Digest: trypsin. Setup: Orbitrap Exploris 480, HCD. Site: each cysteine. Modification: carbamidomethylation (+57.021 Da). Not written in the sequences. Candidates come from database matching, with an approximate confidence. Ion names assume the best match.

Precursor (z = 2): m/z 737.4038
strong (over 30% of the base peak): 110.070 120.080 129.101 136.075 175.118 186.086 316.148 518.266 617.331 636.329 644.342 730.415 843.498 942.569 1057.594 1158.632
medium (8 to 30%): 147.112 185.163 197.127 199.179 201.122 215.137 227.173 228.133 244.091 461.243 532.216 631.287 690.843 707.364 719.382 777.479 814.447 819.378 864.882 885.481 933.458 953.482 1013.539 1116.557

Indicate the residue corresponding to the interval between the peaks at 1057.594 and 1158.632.
For a gap of 101.038, the match is threonine (T), with residue mass 101.048.

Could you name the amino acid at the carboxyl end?
That is arginine (R).

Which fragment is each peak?
y8 843.498
y5 518.266
y7 730.415
y6 617.331
y1 175.118
y11 1158.632
y10 1057.594
internal GQ 186.086
y9 942.569
b3 316.148
b6 631.287
b10 1013.539
internal IL-CO 199.179
internal IT 215.137
b5 532.216
y4 461.243
internal IL 227.173
internal IT-H2O 197.127

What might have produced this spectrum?
SDITDVILVGGQTR [0.99]

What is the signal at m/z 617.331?
m/z 617.331 is due to y6, that is, the last 6 residues (VGGQTR), charge 1+.

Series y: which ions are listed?
y1, y4, y5, y6, y7, y8, y9, y10 and y11.

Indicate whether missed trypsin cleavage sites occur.
None were missed.